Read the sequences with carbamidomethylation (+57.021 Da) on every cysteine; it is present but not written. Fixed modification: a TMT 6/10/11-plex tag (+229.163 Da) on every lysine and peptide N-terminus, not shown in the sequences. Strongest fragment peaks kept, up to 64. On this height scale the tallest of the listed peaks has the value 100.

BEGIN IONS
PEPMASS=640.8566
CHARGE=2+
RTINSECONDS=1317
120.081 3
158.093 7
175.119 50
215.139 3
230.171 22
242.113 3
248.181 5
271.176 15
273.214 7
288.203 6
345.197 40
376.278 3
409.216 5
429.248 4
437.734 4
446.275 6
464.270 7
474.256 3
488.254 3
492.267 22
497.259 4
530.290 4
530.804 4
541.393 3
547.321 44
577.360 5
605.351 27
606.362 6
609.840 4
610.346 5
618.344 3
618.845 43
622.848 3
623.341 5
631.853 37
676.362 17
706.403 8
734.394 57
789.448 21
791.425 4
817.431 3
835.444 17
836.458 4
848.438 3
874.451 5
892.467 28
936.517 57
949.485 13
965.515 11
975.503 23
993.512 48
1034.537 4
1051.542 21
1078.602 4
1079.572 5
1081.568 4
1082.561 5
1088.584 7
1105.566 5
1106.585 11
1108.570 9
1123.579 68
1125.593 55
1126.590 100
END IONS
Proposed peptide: DFLETGTIR (prob. 0.99)
Theoretical neutral mass: 1279.6975 Da
Mass error: +0.9 ppm
Explained intensity: 59%
Order not shown by the fragments: none
Identified fragments: 120.081 [imm(F)]; 158.093 [y1-NH3]; 175.119 [y1]; 215.139 [int(TI)]; 230.171 [tag ion]; 271.176 [y2-NH3]; 288.203 [y2]; 345.197 [b1]; 429.248 [y4-NH3]; 446.275 [y4]; 464.270 [a2]; 474.256 [b2-H2O]; 492.267 [b2]; 530.290 [y5-NH3]; 547.321 [y5]; 577.360 [a3]; 605.351 [b3]; 631.853 [prec-H2O++]; 676.362 [y6]; 706.403 [a4]; 734.394 [b4]; 789.448 [y7]; 817.431 [b5-H2O]; 835.444 [b5]; 874.451 [b6-H2O]; 892.467 [b6]; 936.517 [y8]; 965.515 [a7]; 975.503 [b7-H2O]; 993.512 [b7]; 1088.584 [b8-H2O]

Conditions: The biological material was derived from Chlamydomonas reinhardtii. The sample: material: extracellular vesicles from culture medium. Proteolytic enzyme: trypsin. Instrument: Orbitrap Fusion; fragmentation: HCD.